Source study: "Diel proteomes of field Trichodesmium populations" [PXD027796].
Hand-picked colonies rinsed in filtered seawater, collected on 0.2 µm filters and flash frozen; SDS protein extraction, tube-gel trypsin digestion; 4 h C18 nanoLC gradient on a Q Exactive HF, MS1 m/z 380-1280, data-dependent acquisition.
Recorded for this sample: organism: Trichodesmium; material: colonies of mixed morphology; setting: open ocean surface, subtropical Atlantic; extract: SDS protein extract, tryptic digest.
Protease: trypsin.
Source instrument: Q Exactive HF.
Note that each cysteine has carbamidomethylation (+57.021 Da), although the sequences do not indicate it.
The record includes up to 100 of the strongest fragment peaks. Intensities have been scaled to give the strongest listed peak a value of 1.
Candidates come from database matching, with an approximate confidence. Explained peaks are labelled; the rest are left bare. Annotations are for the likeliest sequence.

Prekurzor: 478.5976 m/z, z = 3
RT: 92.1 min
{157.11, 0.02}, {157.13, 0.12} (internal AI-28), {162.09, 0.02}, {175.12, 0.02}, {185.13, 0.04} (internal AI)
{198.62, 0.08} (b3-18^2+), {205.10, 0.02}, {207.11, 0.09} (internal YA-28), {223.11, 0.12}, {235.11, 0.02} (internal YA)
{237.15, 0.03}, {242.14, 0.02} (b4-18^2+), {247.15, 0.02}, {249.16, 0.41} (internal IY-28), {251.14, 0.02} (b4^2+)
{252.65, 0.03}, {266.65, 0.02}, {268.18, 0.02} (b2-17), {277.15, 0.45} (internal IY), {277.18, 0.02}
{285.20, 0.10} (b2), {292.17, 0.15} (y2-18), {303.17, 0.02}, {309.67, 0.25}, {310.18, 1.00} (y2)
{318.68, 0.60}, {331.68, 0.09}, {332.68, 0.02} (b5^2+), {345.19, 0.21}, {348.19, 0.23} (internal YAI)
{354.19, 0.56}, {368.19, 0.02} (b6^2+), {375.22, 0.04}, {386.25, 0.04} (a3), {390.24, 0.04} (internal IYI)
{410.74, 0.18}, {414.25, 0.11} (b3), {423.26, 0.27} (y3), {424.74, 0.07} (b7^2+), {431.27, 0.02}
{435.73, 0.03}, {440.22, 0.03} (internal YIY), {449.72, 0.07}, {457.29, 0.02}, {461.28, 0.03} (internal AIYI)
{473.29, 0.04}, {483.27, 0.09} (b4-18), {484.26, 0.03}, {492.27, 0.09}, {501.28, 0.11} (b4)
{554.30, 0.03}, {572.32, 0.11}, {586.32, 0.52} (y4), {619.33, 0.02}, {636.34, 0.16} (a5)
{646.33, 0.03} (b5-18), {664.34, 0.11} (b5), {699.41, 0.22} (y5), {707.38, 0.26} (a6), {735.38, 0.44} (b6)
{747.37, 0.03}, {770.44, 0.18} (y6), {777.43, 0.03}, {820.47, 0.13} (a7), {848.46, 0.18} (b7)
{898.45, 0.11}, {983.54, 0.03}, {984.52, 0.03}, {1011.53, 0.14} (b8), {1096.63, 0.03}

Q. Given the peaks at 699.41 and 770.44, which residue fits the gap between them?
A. The gap comes to 71.03. The residue that fits is alanine (A), residue mass 71.04.

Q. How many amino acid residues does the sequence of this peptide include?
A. Length: 11 residues.

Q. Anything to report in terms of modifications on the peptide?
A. No, nothing to report.

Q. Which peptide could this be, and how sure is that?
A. RKESYAIYIYK
Conf.: confident